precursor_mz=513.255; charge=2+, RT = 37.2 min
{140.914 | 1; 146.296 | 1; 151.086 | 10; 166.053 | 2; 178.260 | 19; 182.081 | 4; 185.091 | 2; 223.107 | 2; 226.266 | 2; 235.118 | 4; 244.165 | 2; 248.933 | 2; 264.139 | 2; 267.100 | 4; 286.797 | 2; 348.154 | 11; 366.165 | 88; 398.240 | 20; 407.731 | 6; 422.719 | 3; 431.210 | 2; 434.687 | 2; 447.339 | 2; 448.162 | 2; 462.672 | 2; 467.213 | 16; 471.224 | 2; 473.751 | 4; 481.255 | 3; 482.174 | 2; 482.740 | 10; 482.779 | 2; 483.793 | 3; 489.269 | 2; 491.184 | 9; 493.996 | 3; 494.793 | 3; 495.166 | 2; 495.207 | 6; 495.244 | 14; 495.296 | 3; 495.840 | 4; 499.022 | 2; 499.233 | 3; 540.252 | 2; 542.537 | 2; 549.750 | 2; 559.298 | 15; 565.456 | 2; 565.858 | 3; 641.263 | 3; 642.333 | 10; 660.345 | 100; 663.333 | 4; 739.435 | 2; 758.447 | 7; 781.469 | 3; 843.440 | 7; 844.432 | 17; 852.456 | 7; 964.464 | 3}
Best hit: HPQPVTPSY, high, 99%
PTMs: none
Formula: C47H68N12O14
Calculated monoisotopic mass: 1024.4978 Da
Intensity explained: 57%
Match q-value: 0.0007
Species: Homo sapiens
Residues whose order the peaks leave open: H1-P2, P4-V5, P7-S8
Interpreted peaks:
y1 182.081
int(PS) 185.091
b2 235.118
y3-H2O 348.154
y3 366.165
b8^2+ 422.719
y4 467.213
b5 559.298
b6-H2O 642.333
b6 660.345
y6 663.333
b8 844.432

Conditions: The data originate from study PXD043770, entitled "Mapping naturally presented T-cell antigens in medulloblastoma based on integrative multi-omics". Taxon: Homo sapiens. Experimental condition: material: brain tumor tissue; clinical group: medulloblastoma; extract: HLA class I immunoprecipitation (W6/32). The peptides were not produced by a protease digestion step. Acquisition details: instrument Orbitrap Fusion Lumos, fragmentation CID.